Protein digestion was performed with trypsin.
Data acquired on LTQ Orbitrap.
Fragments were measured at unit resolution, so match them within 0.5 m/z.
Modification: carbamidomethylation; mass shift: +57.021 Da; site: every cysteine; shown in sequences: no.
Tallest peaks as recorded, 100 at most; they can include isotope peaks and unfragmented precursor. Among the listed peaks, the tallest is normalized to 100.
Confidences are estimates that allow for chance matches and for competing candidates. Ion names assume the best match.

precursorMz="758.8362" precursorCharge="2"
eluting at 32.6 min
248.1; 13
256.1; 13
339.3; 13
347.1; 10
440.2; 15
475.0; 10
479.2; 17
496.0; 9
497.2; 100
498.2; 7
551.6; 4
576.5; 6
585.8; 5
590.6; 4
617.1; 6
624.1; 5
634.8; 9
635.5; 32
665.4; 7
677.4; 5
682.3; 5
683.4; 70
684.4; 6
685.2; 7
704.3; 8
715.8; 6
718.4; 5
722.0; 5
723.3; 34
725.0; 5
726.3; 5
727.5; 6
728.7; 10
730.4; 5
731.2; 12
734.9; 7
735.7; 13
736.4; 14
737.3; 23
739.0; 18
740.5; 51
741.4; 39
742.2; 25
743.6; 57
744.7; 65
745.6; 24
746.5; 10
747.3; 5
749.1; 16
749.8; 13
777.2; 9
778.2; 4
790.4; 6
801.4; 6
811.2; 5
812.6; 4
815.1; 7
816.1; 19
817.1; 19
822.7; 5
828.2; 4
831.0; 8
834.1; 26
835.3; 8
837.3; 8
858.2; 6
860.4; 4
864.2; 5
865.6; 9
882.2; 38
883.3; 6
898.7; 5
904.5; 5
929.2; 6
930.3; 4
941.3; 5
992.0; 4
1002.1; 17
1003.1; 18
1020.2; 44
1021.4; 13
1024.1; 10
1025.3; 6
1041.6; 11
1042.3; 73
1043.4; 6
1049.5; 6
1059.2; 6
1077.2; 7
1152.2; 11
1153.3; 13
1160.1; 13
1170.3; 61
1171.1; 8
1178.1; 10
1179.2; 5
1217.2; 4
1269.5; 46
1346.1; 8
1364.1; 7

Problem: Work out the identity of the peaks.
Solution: 497.2: y5; 1042.3: y9; 683.4: y6; 1170.3: y10; 1269.5: y11; 1020.2: b8; 882.2: y8; 635.5: y11^2+; 834.1: b7; 737.3: y7-NH3; 816.1: b7-H2O; 1003.1: b8-NH3; 479.2: y5-H2O; 1002.1: b8-H2O; 440.2: y4; 339.3: y3; 749.8: precursor-H2O^2+; 1153.3: y10-NH3; 1021.4: b8 13C; 248.1: b2; 475.0: b4; 347.1: b3; 1171.1: y10 13C; 835.3: b7 13C; 498.2: y5 13C; 1077.2: b9; 617.1: b5-H2O; 1059.2: b9-H2O; 883.3: y8 13C; 1043.4: y9 13C; 684.4: y6 13C; 864.2: y8-H2O; 1217.2: b11-H2O

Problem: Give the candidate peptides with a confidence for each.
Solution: SCVQCQAWGTGEK(+6.02)
ID confidence: confident
Lower-ranked matches: n/a

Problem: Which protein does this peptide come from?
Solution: Integrin beta-4 (Itgb4, A2A863), residues 633 to 645.